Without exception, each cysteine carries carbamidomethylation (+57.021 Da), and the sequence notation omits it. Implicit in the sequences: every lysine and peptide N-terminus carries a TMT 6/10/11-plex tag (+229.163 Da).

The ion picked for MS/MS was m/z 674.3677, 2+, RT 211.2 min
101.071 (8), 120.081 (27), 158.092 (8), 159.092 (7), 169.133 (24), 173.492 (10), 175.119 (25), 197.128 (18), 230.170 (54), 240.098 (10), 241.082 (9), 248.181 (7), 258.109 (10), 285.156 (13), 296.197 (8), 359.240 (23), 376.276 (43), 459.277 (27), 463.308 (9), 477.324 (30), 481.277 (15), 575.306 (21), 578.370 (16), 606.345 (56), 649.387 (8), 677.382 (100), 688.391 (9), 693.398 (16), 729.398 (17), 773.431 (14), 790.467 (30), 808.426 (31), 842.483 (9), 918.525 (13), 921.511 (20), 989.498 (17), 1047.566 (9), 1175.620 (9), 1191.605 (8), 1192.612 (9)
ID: VMDLWDLAR
Estimated probability: 0.99
Modifications: only the fixed ones | Chemical formula: C58[13C]4H99N14[15N]O16S | Precursor error: -0.8 ppm | Matched intensity: 22% | Bonds covered: 4 of 8 | Measured neutral mass: 1346.721 Da | Order not fixed by the main ion series: V1-D3, W5-D6, L7-A8
Identified fragments:
mz,ion
230.170,cleaved tag
175.119,y_1
359.240,y_3
575.306,b_3
989.498,b_6
773.431,y_6
688.391,b_4
158.092,y_1-NH3
159.092,immonium W

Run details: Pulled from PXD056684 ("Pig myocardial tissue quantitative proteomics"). Sample species: Sus scrofa domesticus. Digest: trypsin. Which instrument and fragmentation? Orbitrap Fusion and HCD.